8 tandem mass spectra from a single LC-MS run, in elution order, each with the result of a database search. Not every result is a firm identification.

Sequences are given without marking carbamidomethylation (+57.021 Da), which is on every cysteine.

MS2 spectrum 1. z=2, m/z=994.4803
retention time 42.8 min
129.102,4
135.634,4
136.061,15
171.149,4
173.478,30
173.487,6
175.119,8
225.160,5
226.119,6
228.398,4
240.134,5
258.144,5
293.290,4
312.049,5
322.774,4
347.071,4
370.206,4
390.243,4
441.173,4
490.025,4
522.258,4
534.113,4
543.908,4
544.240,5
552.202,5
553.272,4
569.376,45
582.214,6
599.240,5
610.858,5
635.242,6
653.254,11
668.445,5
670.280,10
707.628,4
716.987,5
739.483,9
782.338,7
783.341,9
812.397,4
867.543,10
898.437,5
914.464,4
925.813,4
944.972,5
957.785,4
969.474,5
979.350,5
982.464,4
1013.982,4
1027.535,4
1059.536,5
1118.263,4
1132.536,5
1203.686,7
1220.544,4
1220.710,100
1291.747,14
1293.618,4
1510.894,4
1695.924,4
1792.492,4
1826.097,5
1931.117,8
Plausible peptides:
#1 GGNT(+79.97)ESAAPQQQAVPALLR [0.50]
#2 GGNTES(+79.97)AAPQQQAVPALLR [0.35]
The site of the modification is ambiguous.
Ion assignments, assuming the first:
129.102,4 ?
135.634,4 ?
136.061,15 ?
171.149,4 ?
173.478,30 ?
173.487,6 ?
175.119,8 y1
225.160,5 ?
226.119,6 internal PQ
228.398,4 ?
240.134,5 internal AAP
258.144,5 ?
293.290,4 ?
312.049,5 ?
322.774,4 ?
347.071,4 ?
370.206,4 ?
390.243,4 ?
441.173,4 b5-H3PO4
490.025,4 ?
522.258,4 ?
534.113,4 ?
543.908,4 ?
544.240,5 ?
552.202,5 ?
553.272,4 internal PQQQA
569.376,45 y5
582.214,6 ?
599.240,5 b7-H3PO4
610.858,5 y11++
635.242,6 ?
653.254,11 ?
668.445,5 y6
670.280,10 b8-H3PO4
707.628,4 ?
716.987,5 ?
739.483,9 y7
782.338,7 ?
783.341,9 ?
812.397,4 ?
867.543,10 y8
898.437,5 ?
914.464,4 ?
925.813,4 ?
944.972,5 ?
957.785,4 ?
969.474,5 ?
979.350,5 ?
982.464,4 ?
1013.982,4 ?
1027.535,4 ?
1059.536,5 ?
1118.263,4 ?
1132.536,5 ?
1203.686,7 y11-NH3
1220.544,4 ?
1220.710,100 y11
1291.747,14 y12
1293.618,4 ?
1510.894,4 ?
1695.924,4 ?
1792.492,4 ?
1826.097,5 ?
1931.117,8 ?

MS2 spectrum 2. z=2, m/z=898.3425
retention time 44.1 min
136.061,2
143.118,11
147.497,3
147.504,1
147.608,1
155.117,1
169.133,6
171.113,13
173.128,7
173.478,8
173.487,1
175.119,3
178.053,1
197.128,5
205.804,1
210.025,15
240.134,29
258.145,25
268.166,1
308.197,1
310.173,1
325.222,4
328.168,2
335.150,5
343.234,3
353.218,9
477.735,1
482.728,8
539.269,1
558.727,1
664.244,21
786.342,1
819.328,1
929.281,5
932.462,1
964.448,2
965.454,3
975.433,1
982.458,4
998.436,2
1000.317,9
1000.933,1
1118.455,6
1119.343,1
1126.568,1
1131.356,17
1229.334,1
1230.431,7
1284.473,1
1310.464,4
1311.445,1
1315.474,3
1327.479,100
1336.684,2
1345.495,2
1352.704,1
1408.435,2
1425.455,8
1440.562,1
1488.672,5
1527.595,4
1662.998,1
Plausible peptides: not identified

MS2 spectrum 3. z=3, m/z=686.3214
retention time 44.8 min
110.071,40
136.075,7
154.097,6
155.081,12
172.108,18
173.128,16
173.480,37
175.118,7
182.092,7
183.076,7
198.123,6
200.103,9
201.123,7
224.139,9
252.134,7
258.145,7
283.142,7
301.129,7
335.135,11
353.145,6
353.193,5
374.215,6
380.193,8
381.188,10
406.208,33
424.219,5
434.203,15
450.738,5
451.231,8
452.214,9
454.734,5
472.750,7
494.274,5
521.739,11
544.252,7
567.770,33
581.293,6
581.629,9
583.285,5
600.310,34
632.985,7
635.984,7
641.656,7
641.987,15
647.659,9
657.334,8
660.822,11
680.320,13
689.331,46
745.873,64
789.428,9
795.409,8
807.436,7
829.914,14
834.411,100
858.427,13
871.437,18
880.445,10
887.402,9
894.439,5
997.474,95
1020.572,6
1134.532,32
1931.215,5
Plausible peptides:
#1 QATS(+79.97)VLGSVHYFSPEQAR [0.85]
#2 QAT(+79.97)SVLGSVHYFSPEQAR [0.10]
The site of the modification is ambiguous.
Molecular formula: C87H134N25O31P
Theoretical neutral mass: 2055.9415 Da
Precursor error: +0.4 ppm
Cleavages seen: 12 of 17
Residues the ladder does not order: Q1-A2, T3-S4, S8-V9, F12-S13, Q16-A17
Ion assignments, assuming the first:
110.071,40 imm(H)
136.075,7 imm(Y)
154.097,6 ?
155.081,12 ?
172.108,18 a2
173.128,16 ?
173.480,37 ?
175.118,7 y1
182.092,7 b2-H2O
183.076,7 b2-NH3
198.123,6 ?
200.103,9 b2
201.123,7 ?
224.139,9 ?
252.134,7 y4++
258.145,7 internal LGS
283.142,7 b3-H2O
301.129,7 internal HY
335.135,11 ?
353.145,6 ?
353.193,5 ?
374.215,6 y3
380.193,8 ?
381.188,10 internal GSVH
406.208,33 ?
424.219,5 ?
434.203,15 ?
450.738,5 ?
451.231,8 ?
452.214,9 ?
454.734,5 ?
472.750,7 ?
494.274,5 ?
521.739,11 b10-H2O++
544.252,7 ?
567.770,33 y9++
581.293,6 ?
581.629,9 ?
583.285,5 y5-NH3
600.310,34 y5
632.985,7 ?
635.984,7 ?
641.656,7 ?
641.987,15 ?
647.659,9 ?
657.334,8 ?
660.822,11 y11++
680.320,13 precursor-H2O+++
689.331,46 y12++
745.873,64 y13++
789.428,9 ?
795.409,8 y14++
807.436,7 ?
829.914,14 y15-H3PO4++
834.411,100 y7
858.427,13 ?
871.437,18 ?
880.445,10 y16-H3PO4++
887.402,9 ?
894.439,5 ?
997.474,95 y8
1020.572,6 ?
1134.532,32 y9
1931.215,5 ?

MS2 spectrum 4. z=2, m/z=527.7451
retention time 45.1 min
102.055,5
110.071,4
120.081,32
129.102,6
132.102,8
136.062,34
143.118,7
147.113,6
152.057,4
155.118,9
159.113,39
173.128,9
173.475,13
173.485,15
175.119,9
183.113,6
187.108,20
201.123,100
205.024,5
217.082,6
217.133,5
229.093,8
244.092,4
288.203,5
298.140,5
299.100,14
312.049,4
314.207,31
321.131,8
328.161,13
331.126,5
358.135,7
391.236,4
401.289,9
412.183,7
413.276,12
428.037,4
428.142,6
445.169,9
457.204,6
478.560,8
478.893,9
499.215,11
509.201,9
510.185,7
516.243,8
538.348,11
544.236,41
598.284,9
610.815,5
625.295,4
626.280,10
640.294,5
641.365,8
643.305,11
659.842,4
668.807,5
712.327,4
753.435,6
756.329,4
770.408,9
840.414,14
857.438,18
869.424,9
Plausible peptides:
#1 VSENNVIS(+79.97)I [0.99]
Molecular formula: C41H72N11O19P
Theoretical neutral mass: 1053.4744 Da
Precursor error: +1.2 ppm
Cleavages seen: 6 of 8
Residues the ladder does not order: V1-S2, E3-N4
Ion assignments:
102.055,5 imm(E)
110.071,4 ?
120.081,32 ?
129.102,6 ?
132.102,8 y1
136.062,34 ?
143.118,7 ?
147.113,6 ?
152.057,4 ?
155.118,9 ?
159.113,39 a2
173.128,9 ?
173.475,13 ?
173.485,15 ?
175.119,9 ?
183.113,6 ?
187.108,20 b2
201.123,100 y2-H3PO4
205.024,5 ?
217.082,6 internal SE
217.133,5 ?
229.093,8 internal NN
244.092,4 internal EN
288.203,5 ?
298.140,5 b3-H2O
299.100,14 y2
312.049,4 ?
314.207,31 y3-H3PO4
321.131,8 ?
328.161,13 internal NNV
331.126,5 internal SEN
358.135,7 internal ENN
391.236,4 ?
401.289,9 ?
412.183,7 y3
413.276,12 y4-H3PO4
428.037,4 ?
428.142,6 ?
445.169,9 internal SENN
457.204,6 internal ENNV
478.560,8 ?
478.893,9 ?
499.215,11 ?
509.201,9 ?
510.185,7 ?
516.243,8 a5
538.348,11 ?
544.236,41 b5
598.284,9 ?
610.815,5 ?
625.295,4 y5
626.280,10 b6-NH3
640.294,5 ?
641.365,8 y6-H3PO4
643.305,11 b6
659.842,4 ?
668.807,5 ?
712.327,4 ?
753.435,6 ?
756.329,4 ?
770.408,9 y7-H3PO4
840.414,14 ?
857.438,18 y8-H3PO4
869.424,9 ?

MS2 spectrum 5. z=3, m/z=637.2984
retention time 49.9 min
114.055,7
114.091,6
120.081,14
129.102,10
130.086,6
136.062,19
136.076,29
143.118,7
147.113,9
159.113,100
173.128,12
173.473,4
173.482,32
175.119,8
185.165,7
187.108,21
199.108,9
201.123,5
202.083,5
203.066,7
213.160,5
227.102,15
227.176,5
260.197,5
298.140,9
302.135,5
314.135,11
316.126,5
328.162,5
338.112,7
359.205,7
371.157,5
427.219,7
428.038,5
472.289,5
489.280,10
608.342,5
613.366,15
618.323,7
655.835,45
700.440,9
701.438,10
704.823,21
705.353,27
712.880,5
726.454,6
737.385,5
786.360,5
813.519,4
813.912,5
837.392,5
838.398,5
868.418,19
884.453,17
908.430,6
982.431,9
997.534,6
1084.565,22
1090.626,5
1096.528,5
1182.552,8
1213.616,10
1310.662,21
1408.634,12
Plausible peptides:
#1 SVDSLPESLFES(+79.97)YTKK [0.60]
#2 SVDSLPESLFESYT(+79.97)KK [0.35]
The site of the modification is ambiguous.
Ion assignments, assuming the first:
114.055,7 ?
114.091,6 ?
120.081,14 imm(F)
129.102,10 y1-H2O
130.086,6 y1-NH3
136.062,19 ?
136.076,29 imm(Y)
143.118,7 ?
147.113,9 y1
159.113,100 a2
173.128,12 internal SL-CO
173.473,4 ?
173.482,32 ?
175.119,8 ?
185.165,7 ?
187.108,21 b2
199.108,9 internal PE-CO
201.123,5 internal SL
202.083,5 ?
203.066,7 internal DS
213.160,5 ?
227.102,15 internal PE
227.176,5 ?
260.197,5 ?
298.140,9 ?
302.135,5 b3
314.135,11 internal PES
316.126,5 ?
328.162,5 ?
338.112,7 ?
359.205,7 ?
371.157,5 b4-H2O
427.219,7 internal SLPE
428.038,5 ?
472.289,5 ?
489.280,10 ?
608.342,5 y5-H3PO4
613.366,15 ?
618.323,7 ?
655.835,45 y11-H3PO4++
700.440,9 ?
701.438,10 ?
704.823,21 y11++
705.353,27 ?
712.880,5 ?
726.454,6 ?
737.385,5 y6-H3PO4
786.360,5 ?
813.519,4 ?
813.912,5 ?
837.392,5 ?
838.398,5 ?
868.418,19 ?
884.453,17 y7-H3PO4
908.430,6 ?
982.431,9 y7
997.534,6 y8-H3PO4
1084.565,22 y9-H3PO4
1090.626,5 ?
1096.528,5 ?
1182.552,8 y9
1213.616,10 y10-H3PO4
1310.662,21 y11-H3PO4
1408.634,12 y11

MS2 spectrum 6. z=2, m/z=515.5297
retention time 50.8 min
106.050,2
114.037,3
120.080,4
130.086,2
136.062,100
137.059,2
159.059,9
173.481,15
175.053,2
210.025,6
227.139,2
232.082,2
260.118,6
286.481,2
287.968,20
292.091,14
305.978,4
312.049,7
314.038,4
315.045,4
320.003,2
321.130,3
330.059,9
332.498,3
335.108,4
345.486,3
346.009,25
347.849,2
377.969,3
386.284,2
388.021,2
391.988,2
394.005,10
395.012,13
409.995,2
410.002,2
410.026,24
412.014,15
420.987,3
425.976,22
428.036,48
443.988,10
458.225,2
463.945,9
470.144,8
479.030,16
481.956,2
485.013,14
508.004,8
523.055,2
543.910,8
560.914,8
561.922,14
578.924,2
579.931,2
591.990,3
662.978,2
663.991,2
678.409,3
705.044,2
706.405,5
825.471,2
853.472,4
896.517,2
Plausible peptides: no reliable match

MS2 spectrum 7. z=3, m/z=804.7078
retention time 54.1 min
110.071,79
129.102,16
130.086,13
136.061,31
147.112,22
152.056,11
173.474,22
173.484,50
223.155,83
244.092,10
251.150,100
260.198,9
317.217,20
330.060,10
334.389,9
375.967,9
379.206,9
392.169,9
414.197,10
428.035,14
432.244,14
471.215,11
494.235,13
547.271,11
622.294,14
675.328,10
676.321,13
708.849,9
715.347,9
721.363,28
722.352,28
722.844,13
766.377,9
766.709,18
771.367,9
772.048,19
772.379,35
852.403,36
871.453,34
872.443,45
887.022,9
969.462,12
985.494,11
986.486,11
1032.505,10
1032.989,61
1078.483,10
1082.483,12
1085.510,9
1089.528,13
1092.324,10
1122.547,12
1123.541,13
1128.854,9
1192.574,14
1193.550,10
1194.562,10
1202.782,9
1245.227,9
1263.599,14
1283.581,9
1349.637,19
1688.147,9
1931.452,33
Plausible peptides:
#1 HLGADAGVMISAS(+79.97)HNPVEDNGIK [0.60]
#2 HLGADAGVMIS(+79.97)ASHNPVEDNGIK [0.40]
The site of the modification is ambiguous.
Ion assignments, assuming the first:
110.071,79 imm(H)
129.102,16 y1-H2O
130.086,13 y1-NH3
136.061,31 ?
147.112,22 y1
152.056,11 ?
173.474,22 ?
173.484,50 ?
223.155,83 a2
244.092,10 internal GAD
251.150,100 b2
260.198,9 y2
317.217,20 y3
330.060,10 ?
334.389,9 ?
375.967,9 ?
379.206,9 b4
392.169,9 ?
414.197,10 ?
428.035,14 ?
432.244,14 ?
471.215,11 ?
494.235,13 b5
547.271,11 ?
622.294,14 b7
675.328,10 y6
676.321,13 ?
708.849,9 ?
715.347,9 ?
721.363,28 b8
722.352,28 b15-H3PO4++
722.844,13 ?
766.377,9 ?
766.709,18 ?
771.367,9 ?
772.048,19 precursor-H3PO4+++
772.379,35 precursor-H3PO4+++ 13C
852.403,36 b9
871.453,34 y8
872.443,45 ?
887.022,9 ?
969.462,12 ?
985.494,11 y9
986.486,11 ?
1032.505,10 y21-H3PO4++
1032.989,61 ?
1078.483,10 ?
1082.483,12 ?
1085.510,9 ?
1089.528,13 ?
1092.324,10 ?
1122.547,12 y10
1123.541,13 b12
1128.854,9 ?
1192.574,14 b13-H3PO4
1193.550,10 ?
1194.562,10 ?
1202.782,9 ?
1245.227,9 ?
1263.599,14 ?
1283.581,9 ?
1349.637,19 y13-H3PO4
1688.147,9 ?
1931.452,33 ?

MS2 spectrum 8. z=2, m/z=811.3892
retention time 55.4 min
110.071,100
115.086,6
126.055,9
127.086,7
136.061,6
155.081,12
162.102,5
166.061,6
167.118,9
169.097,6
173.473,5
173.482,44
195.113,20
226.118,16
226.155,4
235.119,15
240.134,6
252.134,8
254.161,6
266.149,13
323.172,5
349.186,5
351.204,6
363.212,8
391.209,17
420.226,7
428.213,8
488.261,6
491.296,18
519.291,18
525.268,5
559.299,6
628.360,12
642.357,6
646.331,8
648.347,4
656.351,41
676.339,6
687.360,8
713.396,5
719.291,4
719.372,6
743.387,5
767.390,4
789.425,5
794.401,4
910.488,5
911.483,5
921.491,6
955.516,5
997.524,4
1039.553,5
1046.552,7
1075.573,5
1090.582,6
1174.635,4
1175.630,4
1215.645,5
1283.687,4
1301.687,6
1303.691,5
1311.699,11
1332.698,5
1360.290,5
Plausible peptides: no confident match

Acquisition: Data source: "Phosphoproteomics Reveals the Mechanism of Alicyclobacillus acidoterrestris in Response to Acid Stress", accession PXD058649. Derived from Alicyclobacillus acidoterrestris. Protein digestion was performed with trypsin. Acquisition: HCD on Q Exactive HF.